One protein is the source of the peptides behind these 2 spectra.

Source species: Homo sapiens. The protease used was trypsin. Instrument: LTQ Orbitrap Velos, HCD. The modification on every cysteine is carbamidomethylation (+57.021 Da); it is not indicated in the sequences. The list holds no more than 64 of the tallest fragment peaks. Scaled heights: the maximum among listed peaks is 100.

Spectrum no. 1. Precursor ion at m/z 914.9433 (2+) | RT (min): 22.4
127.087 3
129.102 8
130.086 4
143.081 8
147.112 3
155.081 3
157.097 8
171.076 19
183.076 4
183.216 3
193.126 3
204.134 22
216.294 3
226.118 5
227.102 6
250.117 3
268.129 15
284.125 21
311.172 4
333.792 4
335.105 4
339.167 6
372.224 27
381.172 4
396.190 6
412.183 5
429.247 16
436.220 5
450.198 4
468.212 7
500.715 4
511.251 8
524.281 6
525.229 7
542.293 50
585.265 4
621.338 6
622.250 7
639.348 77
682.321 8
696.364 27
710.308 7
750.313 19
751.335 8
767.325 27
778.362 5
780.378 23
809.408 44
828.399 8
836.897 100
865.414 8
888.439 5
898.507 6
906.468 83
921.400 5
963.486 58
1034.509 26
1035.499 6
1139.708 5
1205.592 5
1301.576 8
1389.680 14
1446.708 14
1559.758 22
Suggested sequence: VGP[Oxidation]P[Oxidation]GPSGNAGPP[Oxidation]GPP[Oxidation]GPAGK
Match probability: 90%
Fragment assignments:
127.087 3 internal GP-CO
129.102 8 a(2)
130.086 4 y(1)-NH3
143.081 8 internal GP[Oxidation]-CO
147.112 3 y(1)
155.081 3 internal GP
157.097 8 b(2)
171.076 19 internal GP[Oxidation]
183.076 4 ?
183.216 3 ?
193.126 3 ?
204.134 22 y(2)
216.294 3 ?
226.118 5 internal AGP
227.102 6 internal P[Oxidation]P[Oxidation]
250.117 3 ?
268.129 15 internal P[Oxidation]GP
284.125 21 internal GP[Oxidation]P[Oxidation]
311.172 4 ?
333.792 4 ?
335.105 4 ?
339.167 6 internal AGPP[Oxidation]
372.224 27 y(4)
381.172 4 ?
396.190 6 internal P[Oxidation]GPAG
412.183 5 internal P[Oxidation]GPSG
429.247 16 y(5)
436.220 5 internal PP[Oxidation]GPA
450.198 4 ?
468.212 7 internal P[Oxidation]P[Oxidation]GPS
500.715 4 ?
511.251 8 ?
524.281 6 ?
525.229 7 internal P[Oxidation]P[Oxidation]GPSG
542.293 50 y(6)
585.265 4 ?
621.338 6 ?
622.250 7 ?
639.348 77 y(7)
682.321 8 ?
696.364 27 y(8)
710.308 7 ?
750.313 19 ?
751.335 8 ?
767.325 27 ?
778.362 5 ?
780.378 23 y(18)++
809.408 44 y(9)
828.399 8 y(19)-NH3++
836.897 100 y(19)++
865.414 8 y(20)++
888.439 5 ?
898.507 6 ?
906.468 83 y(10)
921.400 5 ?
963.486 58 y(11)
1034.509 26 y(12)
1035.499 6 ?
1139.708 5 ?
1205.592 5 y(14)
1301.576 8 ?
1389.680 14 y(16)
1446.708 14 y(17)
1559.758 22 y(18)

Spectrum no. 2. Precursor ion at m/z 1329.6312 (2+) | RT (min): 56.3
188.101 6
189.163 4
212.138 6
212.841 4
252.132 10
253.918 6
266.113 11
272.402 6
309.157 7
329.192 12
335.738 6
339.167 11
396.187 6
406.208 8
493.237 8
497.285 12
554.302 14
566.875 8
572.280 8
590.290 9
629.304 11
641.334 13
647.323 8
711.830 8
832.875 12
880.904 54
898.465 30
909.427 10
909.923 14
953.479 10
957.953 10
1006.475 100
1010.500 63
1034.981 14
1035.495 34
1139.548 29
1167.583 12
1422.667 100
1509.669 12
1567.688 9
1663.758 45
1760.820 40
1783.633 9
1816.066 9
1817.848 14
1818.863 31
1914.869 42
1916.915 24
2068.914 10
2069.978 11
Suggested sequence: GFSGLQGPPGPPGSPGEQ[Deamidated]GPSGASGPAGPR
Match probability: 99%
Fragment assignments:
188.101 6 ?
189.163 4 ?
212.138 6 ?
212.841 4 ?
252.132 10 internal GPP
253.918 6 ?
266.113 11 ?
272.402 6 ?
309.157 7 internal GPPG
329.192 12 y(3)
335.738 6 ?
339.167 11 internal PPGS
396.187 6 internal PGSPG
406.208 8 internal PGPPG
493.237 8 internal PGPPGS
497.285 12 y(5)
554.302 14 y(6)
566.875 8 ?
572.280 8 b(6)-H2O
590.290 9 b(6)
629.304 11 b(7)-H2O
641.334 13 y(7)
647.323 8 b(7)
711.830 8 y(16)++
832.875 12 ?
880.904 54 y(20)++
898.465 30 ?
909.427 10 y(21)++
909.923 14 y(21)++ M+1
953.479 10 y(11)
957.953 10 y(22)++
1006.475 100 y(23)++
1010.500 63 y(12)
1034.981 14 y(24)++
1035.495 34 ?
1139.548 29 y(13)
1167.583 12 ?
1422.667 100 y(16)
1509.669 12 y(17)
1567.688 9 ?
1663.758 45 y(19)
1760.820 40 y(20)
1783.633 9 ?
1816.066 9 ?
1817.848 14 y(21)
1818.863 31 y(21) M+1
1914.869 42 y(22)
1916.915 24 ?
2068.914 10 ?
2069.978 11 ?

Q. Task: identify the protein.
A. Collagen alpha-1(I) chain (COL1A1, P02452).

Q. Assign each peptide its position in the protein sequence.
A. VGPPGPSGNAGPPGPPGPAGK (883-903), GFSGLQGPPGPPGSPGEQGPSGASGPAGPR (1112-1141).

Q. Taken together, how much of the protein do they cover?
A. Of 1464 residues, they cover 51 (3%).